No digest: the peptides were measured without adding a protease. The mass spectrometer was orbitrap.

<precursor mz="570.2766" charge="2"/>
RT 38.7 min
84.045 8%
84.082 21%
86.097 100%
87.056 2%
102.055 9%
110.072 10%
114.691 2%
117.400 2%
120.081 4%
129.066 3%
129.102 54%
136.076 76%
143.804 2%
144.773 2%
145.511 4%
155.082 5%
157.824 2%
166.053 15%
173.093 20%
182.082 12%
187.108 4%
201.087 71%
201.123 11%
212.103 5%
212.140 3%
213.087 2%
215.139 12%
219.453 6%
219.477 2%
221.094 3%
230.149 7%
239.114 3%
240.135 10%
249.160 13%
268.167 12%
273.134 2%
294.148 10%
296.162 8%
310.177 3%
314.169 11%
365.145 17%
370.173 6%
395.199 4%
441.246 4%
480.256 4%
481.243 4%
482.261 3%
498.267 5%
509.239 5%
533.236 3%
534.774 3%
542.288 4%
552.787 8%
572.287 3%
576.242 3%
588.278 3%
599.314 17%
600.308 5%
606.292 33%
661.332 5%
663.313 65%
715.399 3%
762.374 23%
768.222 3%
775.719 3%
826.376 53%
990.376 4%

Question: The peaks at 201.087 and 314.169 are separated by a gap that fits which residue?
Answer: The difference is 113.082, which corresponds to leucine or isoleucine (L/I), residue mass 113.084.

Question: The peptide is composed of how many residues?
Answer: Peptide length = 10 residues.

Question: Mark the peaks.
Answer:
  84.05 Imm-E-H2O
  84.08 Imm-K-NH3
  86.10 Imm-L/I
  87.06 Imm-N
  102.06 a1
  136.08 Imm-Y
  155.08 internal-GP
  166.05 y1
  173.09 a2
  201.09 b2
  212.10 internal-PN
  221.09 internal-YG
  230.15 y2-CH4SO
  294.15 y2
  296.16 b3-H2O
  314.17 b3
  370.17 internal-GPNT
  395.20 y3
  441.25 internal-PNTK
  509.24 y4
  588.28 y5-H2O
  599.31 y6-CH4SO
  606.29 y5
  663.31 y6
  762.37 y7-CH4SO
  826.38 y7

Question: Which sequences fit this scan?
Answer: EAIYGPNTKM(ox)
Match confidence: 0.99

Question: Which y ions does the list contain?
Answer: y1, y2, y3, y4, y5, y6 and y7.

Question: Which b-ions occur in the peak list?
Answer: b2 and b3.

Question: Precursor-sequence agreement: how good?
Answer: The calculated m/z comes out at 570.2737, for an error of +5.1 ppm.

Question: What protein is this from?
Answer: Tight junction protein 2 (TJP2, Q9UDY2), residues 503 to 512.